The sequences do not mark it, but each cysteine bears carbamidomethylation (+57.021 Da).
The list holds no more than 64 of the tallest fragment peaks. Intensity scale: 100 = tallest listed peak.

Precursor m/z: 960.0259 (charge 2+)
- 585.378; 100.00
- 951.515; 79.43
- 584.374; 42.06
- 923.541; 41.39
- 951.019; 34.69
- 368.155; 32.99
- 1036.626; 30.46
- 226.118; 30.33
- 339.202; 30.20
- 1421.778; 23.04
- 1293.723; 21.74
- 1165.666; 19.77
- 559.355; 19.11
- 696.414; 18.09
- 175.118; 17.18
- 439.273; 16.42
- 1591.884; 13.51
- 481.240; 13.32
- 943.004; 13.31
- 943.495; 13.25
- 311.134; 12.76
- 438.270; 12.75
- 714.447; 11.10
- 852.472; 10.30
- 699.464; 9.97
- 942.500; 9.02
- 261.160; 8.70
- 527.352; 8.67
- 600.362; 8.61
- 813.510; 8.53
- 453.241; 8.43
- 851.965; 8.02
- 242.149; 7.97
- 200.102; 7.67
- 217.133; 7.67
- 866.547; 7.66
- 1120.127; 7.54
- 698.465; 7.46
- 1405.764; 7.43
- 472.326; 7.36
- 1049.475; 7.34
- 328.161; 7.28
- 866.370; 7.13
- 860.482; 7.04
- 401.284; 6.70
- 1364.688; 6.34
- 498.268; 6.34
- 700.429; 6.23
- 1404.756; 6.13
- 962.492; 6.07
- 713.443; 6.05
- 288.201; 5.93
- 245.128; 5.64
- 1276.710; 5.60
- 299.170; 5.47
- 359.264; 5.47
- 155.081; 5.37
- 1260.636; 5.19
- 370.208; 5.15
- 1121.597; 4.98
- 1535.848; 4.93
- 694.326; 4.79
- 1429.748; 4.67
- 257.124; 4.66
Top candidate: QAQGLQQELGGLHSALLR, probability 99%
Elemental formula: C82H139N27O26
Theoretical neutral mass: 1918.0385 Da
Precursor error: -0.6 ppm
Explained intensity: 52%
Protein: Integrator complex subunit 2 (INTS2, Q9H0H0)
Taxon: Homo sapiens
Order taken from the database: Q1-A2, G4-L5, G10-L12
Assignments: y(1) at 175.118; b(2) at 200.102; int LQ at 242.149; int QQ at 257.124; y(2) at 288.201; int QGL at 299.170; b(3)-17 at 311.134; b(3) at 328.161; b(4)-17 at 368.155; int LQQ at 370.208; y(3) at 401.284; y(4) at 472.326; b(5)-17 at 481.240; b(5) at 498.268; y(5) at 559.355; y(6) at 696.414; y(16)-17^2 at 851.965; y(16)-17^2 M+1 at 852.472; y(16)^2 at 860.482; y(9) at 923.541; prec-18^2 at 951.019; prec-17^2 at 951.515; y(10) at 1036.626; y(11) at 1165.666; y(12)-17 at 1276.710; y(12) at 1293.723; y(13)-17 at 1404.756; y(13)-17 M+1 at 1405.764; y(13) at 1421.778; y(15) at 1591.884

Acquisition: The biological material was derived from Homo sapiens. The sample: strain: K562; treatment: none (nuclear proteome); extract: nuclear extract, FASP digest; method: label-free, SAX fractionation; fraction: SAX pH 11. enzyme=trypsin. Peptide fragmentation: HCD.